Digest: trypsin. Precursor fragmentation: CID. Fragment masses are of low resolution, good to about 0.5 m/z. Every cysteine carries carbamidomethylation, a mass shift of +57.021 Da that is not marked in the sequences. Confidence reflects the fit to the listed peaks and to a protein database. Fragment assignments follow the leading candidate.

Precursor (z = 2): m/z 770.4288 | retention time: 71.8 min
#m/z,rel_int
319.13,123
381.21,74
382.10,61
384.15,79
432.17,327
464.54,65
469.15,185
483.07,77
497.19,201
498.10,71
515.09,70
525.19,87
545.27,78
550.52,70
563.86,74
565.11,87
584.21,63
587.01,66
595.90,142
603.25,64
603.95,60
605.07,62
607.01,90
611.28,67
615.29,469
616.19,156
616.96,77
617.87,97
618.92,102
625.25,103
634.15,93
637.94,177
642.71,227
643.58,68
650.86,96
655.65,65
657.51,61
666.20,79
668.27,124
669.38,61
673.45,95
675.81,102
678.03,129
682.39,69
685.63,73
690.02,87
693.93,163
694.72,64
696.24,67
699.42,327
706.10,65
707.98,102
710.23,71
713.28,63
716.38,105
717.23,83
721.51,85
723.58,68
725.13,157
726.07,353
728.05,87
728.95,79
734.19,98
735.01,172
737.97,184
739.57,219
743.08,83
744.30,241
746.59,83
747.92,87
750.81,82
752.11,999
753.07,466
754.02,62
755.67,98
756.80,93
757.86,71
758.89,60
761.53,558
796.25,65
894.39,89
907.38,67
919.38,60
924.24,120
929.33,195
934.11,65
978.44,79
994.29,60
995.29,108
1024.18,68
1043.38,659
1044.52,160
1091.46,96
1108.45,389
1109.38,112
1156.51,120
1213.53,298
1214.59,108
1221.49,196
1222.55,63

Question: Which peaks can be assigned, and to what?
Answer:
* 319.13 = y3
* 432.17 = y4
* 545.27 = y5
* 616.19 = y6
* 744.30 = y7
* 929.33 = y9
* 1043.38 = y10
* 1156.51 = y11
* 1213.53 = y12
* 642.71 = y13^2+
* 699.42 = y14^2+
* 384.15 = b5
* 497.19 = b6
* 611.28 = b7
* 796.25 = b9
* 924.24 = b10
* 995.29 = b11
* 1108.45 = b12
* 1221.49 = b13
* 907.38 = b10-NH3
* 978.44 = b11-NH3
* 1091.46 = b12-NH3
* 469.15 = a6
* 761.53 = p-H2O^2+
* 498.10 = b6 isotope
* 1044.52 = y10 isotope
* 1109.38 = b12 isotope
* 1214.59 = y12 isotope
* 1222.55 = b13 isotope

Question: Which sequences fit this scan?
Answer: AALAGINNAQAIIDGK, confident

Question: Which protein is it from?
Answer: Periplasmic murein peptide-binding protein MppA (mppA, P77348), residues 135 to 150.